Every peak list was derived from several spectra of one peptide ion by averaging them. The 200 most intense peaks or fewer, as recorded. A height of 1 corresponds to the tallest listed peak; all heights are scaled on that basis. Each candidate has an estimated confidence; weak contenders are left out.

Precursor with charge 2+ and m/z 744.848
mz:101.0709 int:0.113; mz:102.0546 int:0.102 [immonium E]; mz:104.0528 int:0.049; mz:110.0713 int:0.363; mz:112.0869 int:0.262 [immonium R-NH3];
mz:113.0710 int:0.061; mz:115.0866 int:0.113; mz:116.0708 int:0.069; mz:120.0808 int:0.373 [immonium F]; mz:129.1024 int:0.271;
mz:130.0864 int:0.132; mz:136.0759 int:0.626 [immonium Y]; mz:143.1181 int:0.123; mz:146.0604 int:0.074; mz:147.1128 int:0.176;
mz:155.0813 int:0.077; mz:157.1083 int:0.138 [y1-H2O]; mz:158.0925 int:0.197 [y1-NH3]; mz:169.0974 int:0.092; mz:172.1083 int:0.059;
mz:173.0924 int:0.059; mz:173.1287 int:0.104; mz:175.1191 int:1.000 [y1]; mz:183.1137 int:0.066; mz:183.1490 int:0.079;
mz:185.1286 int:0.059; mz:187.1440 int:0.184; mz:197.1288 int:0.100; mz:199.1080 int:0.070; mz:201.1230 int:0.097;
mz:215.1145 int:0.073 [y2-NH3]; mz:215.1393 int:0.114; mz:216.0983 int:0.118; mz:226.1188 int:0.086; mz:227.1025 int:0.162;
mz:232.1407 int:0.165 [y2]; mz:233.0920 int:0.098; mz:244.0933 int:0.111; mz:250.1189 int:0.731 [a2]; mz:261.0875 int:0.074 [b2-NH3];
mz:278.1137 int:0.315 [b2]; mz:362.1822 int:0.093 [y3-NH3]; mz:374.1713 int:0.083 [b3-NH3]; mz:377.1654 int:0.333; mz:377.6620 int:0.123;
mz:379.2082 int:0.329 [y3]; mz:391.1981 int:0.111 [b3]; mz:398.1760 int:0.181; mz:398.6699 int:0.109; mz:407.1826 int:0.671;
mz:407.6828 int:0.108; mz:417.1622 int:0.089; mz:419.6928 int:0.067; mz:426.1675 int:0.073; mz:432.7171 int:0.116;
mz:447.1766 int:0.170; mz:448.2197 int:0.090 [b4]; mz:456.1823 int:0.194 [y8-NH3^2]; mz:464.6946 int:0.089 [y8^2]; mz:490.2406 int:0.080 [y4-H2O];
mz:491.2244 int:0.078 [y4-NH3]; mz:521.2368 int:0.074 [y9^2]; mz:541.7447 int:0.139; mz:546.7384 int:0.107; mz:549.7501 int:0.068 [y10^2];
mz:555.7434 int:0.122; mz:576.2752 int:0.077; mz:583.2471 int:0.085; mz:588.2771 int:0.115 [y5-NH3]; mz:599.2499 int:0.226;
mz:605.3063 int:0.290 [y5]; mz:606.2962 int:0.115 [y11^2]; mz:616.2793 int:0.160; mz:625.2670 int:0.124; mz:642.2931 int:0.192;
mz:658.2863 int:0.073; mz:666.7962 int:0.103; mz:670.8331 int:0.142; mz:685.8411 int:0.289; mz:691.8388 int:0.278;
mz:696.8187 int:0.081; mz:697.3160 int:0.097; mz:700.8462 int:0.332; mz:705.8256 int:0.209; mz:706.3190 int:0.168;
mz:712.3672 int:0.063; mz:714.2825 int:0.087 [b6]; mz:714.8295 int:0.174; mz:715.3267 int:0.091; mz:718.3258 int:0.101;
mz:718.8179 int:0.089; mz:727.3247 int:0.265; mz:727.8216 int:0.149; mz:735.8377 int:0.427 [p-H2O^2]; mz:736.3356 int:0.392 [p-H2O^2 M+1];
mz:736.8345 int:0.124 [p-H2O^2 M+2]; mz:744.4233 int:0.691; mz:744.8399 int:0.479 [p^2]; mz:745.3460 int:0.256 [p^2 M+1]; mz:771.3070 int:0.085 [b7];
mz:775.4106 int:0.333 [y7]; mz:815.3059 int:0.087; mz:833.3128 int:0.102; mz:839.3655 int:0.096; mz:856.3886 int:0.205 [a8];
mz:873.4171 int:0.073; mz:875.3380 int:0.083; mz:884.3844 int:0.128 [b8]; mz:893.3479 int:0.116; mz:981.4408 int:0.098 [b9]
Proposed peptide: NYLGIDGIPEFGR with a potassium ion in place of a proton (+37.956 Da); the site is not settled 0.80; or NYLGIDGLPEFGR, carrying a potassium ion in place of a proton (+37.956 Da) at an undetermined site 0.20

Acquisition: Derived from Escherichia coli. The data were collected using HCD fragmentation.